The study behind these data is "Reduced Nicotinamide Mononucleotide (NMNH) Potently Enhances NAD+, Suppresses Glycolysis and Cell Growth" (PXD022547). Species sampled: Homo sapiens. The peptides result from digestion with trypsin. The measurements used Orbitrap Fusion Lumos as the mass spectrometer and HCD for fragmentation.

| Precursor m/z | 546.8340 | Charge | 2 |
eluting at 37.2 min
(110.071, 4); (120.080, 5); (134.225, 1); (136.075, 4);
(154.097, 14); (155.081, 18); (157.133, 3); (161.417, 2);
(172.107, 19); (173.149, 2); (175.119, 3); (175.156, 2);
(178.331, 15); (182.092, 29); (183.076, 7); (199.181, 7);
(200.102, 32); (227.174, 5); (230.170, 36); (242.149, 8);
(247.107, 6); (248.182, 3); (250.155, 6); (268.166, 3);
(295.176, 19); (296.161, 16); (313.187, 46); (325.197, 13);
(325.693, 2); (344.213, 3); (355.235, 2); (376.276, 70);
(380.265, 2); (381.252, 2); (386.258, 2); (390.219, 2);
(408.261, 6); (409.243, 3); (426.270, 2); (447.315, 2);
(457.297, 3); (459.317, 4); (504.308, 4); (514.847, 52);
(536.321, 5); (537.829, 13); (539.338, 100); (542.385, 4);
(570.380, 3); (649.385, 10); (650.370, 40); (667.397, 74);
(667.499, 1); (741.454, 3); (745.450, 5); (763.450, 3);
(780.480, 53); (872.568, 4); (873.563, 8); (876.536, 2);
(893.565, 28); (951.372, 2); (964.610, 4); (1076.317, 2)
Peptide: QALLQYK(tmt) [99%]
Mods: a TMT 6/10/11-plex tag on K7; Formula: C48[13C]4H86N11[15N]O13; Bond coverage: 6 of 6
Fragment matches: 136.075 imm. Y, 172.107 a2, 182.092 b2-H2O, 183.076 b2-NH3, 199.181 int. LL-CO, 200.102 b2, 227.174 int. LL, 230.170 tag ion, 242.149 int. LQ, 295.176 b3-H2O, 296.161 b3-NH3, 313.187 b3, 355.235 int. LLQ, 376.276 y1, 408.261 b4-H2O, 409.243 b4-NH3, 426.270 b4, 536.321 b5-H2O, 537.829 prec-H2O²⁺, 539.338 y2, 649.385 y3-H2O, 650.370 y3-NH3, 667.397 y3, 763.450 y4-NH3, 780.480 y4, 876.536 y5-NH3, 893.565 y5, 964.610 y6